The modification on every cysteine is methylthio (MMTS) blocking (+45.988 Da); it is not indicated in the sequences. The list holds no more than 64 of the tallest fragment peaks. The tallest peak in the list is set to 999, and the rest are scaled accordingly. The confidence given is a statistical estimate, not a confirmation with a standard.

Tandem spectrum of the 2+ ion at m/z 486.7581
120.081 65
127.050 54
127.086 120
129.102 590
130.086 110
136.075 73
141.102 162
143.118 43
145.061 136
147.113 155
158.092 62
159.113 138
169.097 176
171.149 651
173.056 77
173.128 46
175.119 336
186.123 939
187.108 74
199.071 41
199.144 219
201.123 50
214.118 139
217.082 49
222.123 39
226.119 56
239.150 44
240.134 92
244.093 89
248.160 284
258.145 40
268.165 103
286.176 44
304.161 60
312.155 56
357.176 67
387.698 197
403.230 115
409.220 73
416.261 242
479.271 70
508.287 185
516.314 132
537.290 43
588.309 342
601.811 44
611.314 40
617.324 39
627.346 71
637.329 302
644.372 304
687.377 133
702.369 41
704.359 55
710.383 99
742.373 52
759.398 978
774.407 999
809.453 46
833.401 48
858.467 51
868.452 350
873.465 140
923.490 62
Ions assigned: 175.119 = y1 +R, 304.161 = y2 +E, 403.230 = y3 +V, 516.314 = y4 +L, 644.372 = y5 +Q, 759.398 = y6 +D, 858.467 = y7 +V, 214.118 = b2 +NV, 158.092 = y1-NH3, 627.346 = y5-NH3, 742.373 = y6-NH3, 186.123 = a2, 357.176 = internal-DQL
Peptide call: NVDQLVER
Probability correct: 0.99
Runners-up: none found
Modifications: none; Explained intensity: 31%; Backbone bonds with an ion: 7 of 7; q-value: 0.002; Measured neutral mass: 971.502 Da
Another precursor seems to contribute: VVSVGDGIAR (2+), giving 199.144 = b2, 286.176 = b3, 416.261 = y4, 588.309 = y6, 687.377 = y7, 774.407 = y8

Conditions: The sample analysed here came from Marchantia polymorpha. Protease for the digest: trypsin. Tandem mass spectra were obtained on Orbitrap Exploris 480 by means of HCD fragmentation.